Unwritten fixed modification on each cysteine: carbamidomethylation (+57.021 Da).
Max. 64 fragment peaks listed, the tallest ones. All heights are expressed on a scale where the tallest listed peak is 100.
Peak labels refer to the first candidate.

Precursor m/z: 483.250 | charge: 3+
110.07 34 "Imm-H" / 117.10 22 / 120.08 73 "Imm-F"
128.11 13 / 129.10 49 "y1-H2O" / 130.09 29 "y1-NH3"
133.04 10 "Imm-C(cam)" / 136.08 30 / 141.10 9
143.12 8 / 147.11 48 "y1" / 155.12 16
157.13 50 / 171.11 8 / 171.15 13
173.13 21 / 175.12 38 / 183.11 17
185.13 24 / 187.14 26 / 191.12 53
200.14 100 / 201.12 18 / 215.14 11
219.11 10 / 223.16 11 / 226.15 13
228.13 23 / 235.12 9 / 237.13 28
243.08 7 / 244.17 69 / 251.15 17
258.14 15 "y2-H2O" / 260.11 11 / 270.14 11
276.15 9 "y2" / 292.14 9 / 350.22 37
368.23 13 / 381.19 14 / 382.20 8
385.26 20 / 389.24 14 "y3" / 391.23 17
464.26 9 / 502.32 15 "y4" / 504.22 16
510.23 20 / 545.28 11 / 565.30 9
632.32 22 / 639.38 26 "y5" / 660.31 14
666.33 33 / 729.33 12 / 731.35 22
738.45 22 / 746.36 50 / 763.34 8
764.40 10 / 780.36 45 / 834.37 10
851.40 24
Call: FKCWWHLLEK selected as M+1
Confidence: fairly high, 90%
Formula: C71H99N17O14S; Calculated mass: 1445.7278 Da; Share of listed intensity explained: 22%; Neutral mass: 1446.728 Da (M+1 peak)

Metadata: The study's record names Spodoptera frugiperda and Trichoplusia ni. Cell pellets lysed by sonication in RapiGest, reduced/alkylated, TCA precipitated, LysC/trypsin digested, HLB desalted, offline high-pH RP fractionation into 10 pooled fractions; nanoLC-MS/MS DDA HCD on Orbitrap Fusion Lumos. Sample details: strain: Sf21; material: cells; extract: tryptic peptides, high pH reversed-phase prefractionated; method: MaxQuant Andromeda peak list, HCD FTMS. Enzyme used for proteolysis: trypsin. Fragments with a clear isotope pattern were recalculated as singly charged ions.